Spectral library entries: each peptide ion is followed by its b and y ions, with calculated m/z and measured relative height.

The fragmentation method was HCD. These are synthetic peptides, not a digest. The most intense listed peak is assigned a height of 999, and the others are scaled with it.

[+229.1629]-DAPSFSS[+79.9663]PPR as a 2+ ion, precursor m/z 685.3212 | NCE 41
175.119, 999 y1
272.172, 180 y2
345.197, 739 b1
369.224, 410 y3
416.234, 360 b2
513.287, 120 b3
600.319, 260 b4
747.387, 130 b5

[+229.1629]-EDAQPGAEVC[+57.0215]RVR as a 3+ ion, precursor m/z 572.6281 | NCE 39
175.119, 510 y1
215.648, 42 y3 2+
274.187, 128 y2
295.663, 21 y4 2+
345.197, 425 y5 2+
359.213, 128 b1
409.719, 42 y6 2+
430.288, 21 y3
445.237, 42 y7 2+
473.748, 42 y8 2+
474.240, 999 b2
522.274, 659 y9 2+
545.277, 808 b3
586.304, 64 y10 2+
590.319, 85 y4
621.822, 659 y11 2+
673.335, 999 b4
679.336, 170 y12 2+
689.388, 64 y5
721.848, 191 b11 2+
771.383, 128 b12 2+
818.430, 42 y6
827.410, 64 b6
889.467, 21 y7
898.447, 42 b7
946.489, 42 y8
1043.542, 85 y9

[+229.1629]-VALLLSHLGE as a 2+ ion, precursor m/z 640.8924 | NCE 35
148.060, 150 y1
318.166, 70 y3
329.239, 120 b1
400.276, 150 b2
455.225, 130 y4
482.313, 440 b7 2+
513.360, 330 b3
538.855, 220 b8 2+
567.366, 90 b9 2+
626.444, 539 b4
739.528, 430 b5
826.560, 999 b6

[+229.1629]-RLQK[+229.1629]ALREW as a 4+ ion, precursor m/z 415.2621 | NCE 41
193.639, 300 b1 2+
205.097, 260 y1
250.181, 100 b2 2+
314.211, 120 b3 2+
328.895, 140 b4 3+
352.574, 430 b5 3+
390.269, 250 b6 3+
490.241, 290 y3
492.840, 150 b4 2+
499.355, 849 b2
516.314, 410 y6 2+
528.358, 260 b5 2+
580.343, 310 y7 2+
584.900, 230 b6 2+
603.325, 639 y4
627.414, 509 b3
636.885, 120 y8 2+
674.362, 999 y5

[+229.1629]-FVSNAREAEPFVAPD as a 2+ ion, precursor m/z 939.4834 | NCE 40
231.098, 999 y2
302.135, 110 y3
377.239, 300 b1
476.307, 160 b2
517.285, 50 b7 2+
552.804, 60 b8 2+
563.339, 80 b3
617.325, 280 b9 2+
665.851, 220 b10 2+
677.382, 110 b4
739.385, 250 b11 2+
748.419, 110 b5
788.920, 70 b12 2+
824.438, 20 b13 2+
904.520, 10 b6
1033.563, 20 b7
1104.600, 10 b8
1201.585, 10 y11
1233.642, 70 b9
1402.660, 20 y13
1477.764, 20 b11

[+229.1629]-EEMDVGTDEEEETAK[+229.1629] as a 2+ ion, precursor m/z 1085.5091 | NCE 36
359.213, 210 b1
376.276, 410 y1
447.313, 220 y2
488.255, 310 b2
548.361, 240 y3
619.296, 130 b3
677.403, 130 y4
734.323, 999 b4
806.446, 120 y5
833.391, 210 b5
890.413, 80 b6
935.488, 70 y6
991.460, 80 b7
1064.531, 150 y7
1106.487, 170 b8
1179.558, 30 y8
1235.530, 50 b9
1337.627, 110 y10
1364.573, 60 b10
1436.695, 80 y11

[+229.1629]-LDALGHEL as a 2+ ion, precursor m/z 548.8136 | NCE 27
261.145, 20 y2
398.203, 60 y3
418.745, 529 b6 2+
455.225, 40 y4
458.281, 50 b2
483.266, 999 b7 2+
529.318, 20 b3
639.346, 30 y6
642.402, 70 b4
699.424, 240 b5
836.483, 70 b6

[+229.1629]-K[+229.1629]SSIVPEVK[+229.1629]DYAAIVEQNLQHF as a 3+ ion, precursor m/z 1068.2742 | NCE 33
303.145, 999 y2
431.204, 150 y3
437.792, 70 b4 2+
487.326, 180 b5 2+
544.288, 70 y4
587.428, 130 b1
761.492, 60 b3
786.389, 120 y6
828.537, 140 b9 2+
874.576, 170 b4
886.050, 669 b10 2+
967.582, 230 b11 2+
973.645, 340 b5
1003.100, 310 b12 2+
1014.500, 110 y8
1038.619, 470 b13 2+
1095.161, 460 b14 2+
1115.589, 90 y17 2+
1144.695, 360 b15 2+
1209.217, 300 b16 2+
1273.246, 130 b17 2+
1330.267, 340 b18 2+
1386.809, 250 b19 2+
1450.839, 440 b20 2+

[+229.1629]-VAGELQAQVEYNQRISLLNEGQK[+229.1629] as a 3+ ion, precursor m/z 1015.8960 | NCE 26
329.239, 91 b1
561.356, 182 y3
586.340, 91 b4
699.424, 91 b5
804.441, 91 y5
896.499, 272 y13 2+
1010.555, 999 y15 2+
1110.103, 182 y17 2+
1121.623, 182 b18 2+
1174.132, 182 y18 2+
1230.674, 272 y19 2+
1243.166, 363 b20 2+
1254.689, 182 b10
1323.706, 182 y21 2+
1335.706, 182 b22 2+
1359.225, 545 y22 2+

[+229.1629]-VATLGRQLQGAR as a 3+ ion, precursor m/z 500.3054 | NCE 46
175.119, 999 y1
246.156, 30 y2
303.178, 110 y3
329.239, 180 b1
400.276, 290 b2
414.269, 100 b6 2+
431.236, 120 y4
443.254, 10 y8 2+
478.298, 70 b7 2+
501.323, 330 b3
534.840, 30 b8 2+
544.320, 120 y5
585.839, 40 y11 2+
614.407, 100 b4
627.380, 40 b10 2+
662.899, 30 b11 2+
672.379, 190 y6
885.501, 20 y8